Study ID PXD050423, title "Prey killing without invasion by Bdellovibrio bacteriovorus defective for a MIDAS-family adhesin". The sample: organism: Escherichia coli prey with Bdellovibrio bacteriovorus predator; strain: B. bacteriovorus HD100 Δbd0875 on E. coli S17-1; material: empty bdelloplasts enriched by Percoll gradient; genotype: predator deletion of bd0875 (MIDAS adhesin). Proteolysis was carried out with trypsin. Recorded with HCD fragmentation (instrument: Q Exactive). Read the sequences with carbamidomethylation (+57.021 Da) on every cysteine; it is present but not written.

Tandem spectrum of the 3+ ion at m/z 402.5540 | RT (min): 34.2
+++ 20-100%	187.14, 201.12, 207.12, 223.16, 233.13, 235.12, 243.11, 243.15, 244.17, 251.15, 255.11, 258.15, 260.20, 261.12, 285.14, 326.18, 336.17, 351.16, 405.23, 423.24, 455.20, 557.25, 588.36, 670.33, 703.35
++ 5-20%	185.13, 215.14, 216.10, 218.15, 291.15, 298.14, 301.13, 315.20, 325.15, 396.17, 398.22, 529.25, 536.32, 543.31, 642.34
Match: LGSQFHIPHGL
Confidence: leaning, 70%
Competing matches: something else (doubtful, 30%)
Peak assignments: 326.18 is y3; 423.24 is y4; 536.32 is y5; 258.15 is b3; 670.33 is b6; 405.23 is y4-H2O; 642.34 is a6